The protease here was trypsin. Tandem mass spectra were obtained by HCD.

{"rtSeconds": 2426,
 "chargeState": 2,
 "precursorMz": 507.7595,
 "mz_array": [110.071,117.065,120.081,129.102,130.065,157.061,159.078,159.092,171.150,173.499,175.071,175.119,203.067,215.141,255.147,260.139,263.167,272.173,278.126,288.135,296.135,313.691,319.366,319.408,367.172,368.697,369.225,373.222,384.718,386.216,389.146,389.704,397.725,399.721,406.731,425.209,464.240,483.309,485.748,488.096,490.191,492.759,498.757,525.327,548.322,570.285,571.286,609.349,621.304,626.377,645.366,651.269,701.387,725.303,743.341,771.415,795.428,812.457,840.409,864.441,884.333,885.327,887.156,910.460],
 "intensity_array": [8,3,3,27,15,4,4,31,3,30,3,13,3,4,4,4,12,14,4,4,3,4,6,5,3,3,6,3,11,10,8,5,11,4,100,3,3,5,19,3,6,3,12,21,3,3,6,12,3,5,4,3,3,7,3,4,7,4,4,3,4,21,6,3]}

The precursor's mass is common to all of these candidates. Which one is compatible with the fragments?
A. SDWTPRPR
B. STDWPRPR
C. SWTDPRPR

Answer: A (SDWTPRPR).

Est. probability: 99%
Explained peaks: 159.092 imm. W, 175.071 a2+, 175.119 y1+, 203.067 b2+, 255.147 y2-NH3+, 260.139 int(WT-CO), 263.167 y4++, 272.173 y2+, 288.135 int(WT), 313.691 y5++, 389.146 b3+, 397.725 y6-H2O++, 406.731 y6++, 464.240 y7++, 490.191 b4+, 498.757 p-H2O++, 525.327 y4+, 609.349 y5-NH3+, 626.377 y5+, 743.341 b6+, 795.428 y6-NH3+, 812.457 y6+, 840.409 b7+, 910.460 y7-NH3+